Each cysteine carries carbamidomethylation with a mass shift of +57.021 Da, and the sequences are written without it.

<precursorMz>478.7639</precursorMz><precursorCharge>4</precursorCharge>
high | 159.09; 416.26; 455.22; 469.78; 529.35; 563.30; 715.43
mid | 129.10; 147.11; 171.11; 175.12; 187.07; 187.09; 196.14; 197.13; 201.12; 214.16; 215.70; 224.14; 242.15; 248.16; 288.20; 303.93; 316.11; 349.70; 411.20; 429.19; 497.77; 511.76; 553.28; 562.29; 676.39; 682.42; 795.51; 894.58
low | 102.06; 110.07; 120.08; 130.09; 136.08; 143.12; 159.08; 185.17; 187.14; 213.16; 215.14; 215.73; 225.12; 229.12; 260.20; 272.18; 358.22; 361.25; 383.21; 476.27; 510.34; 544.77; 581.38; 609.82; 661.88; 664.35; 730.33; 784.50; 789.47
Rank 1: KNGGLGHMNITLLSDITK (prob. 99%)
Mods: none | Precursor mass error: +0.9 ppm | Matched intensity: 25% | Backbone bonds with an ion: 10 of 17 | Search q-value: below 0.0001 | Protein match: Thioredoxin-dependent peroxide reductase, mitochondrial (Prdx3, P20108) | Residues: 150-167 | Neutral mass: 1911.026 Da | Order not shown by the fragments: K1-H7, M8-N9
Fragment assignments: 455.22 [b9++], 563.30 [y5+], 129.10 [y1-H2O+], 676.39 [y6+], 553.28 [b11-H2O++], 147.11 [y1+], 248.16 [y2+], 511.76 [b10++], 562.29 [b11++], 361.25 [y3+], 789.47 [y7+], 609.82 [b12-H2O++], 476.27 [y4+], 130.09 [y1-NH3+], 110.07 [imm. H], 272.18 [a3+], 664.35 [b7+]
Another precursor seems to contribute: IGEEIVITAHILK [z=3] - 171.11 [b2+], 260.20 [y2+], 510.34 [y4+], 581.38 [y5+], 682.42 [y6+], 795.51 [y7+], 894.58 [y8+]

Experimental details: The sample was obtained from Mus musculus. Recorded for this sample: genotype: wild type; health: healthy. The digest was prepared with trypsin. MS/MS on Q Exactive HF-X, fragmentation by HCD.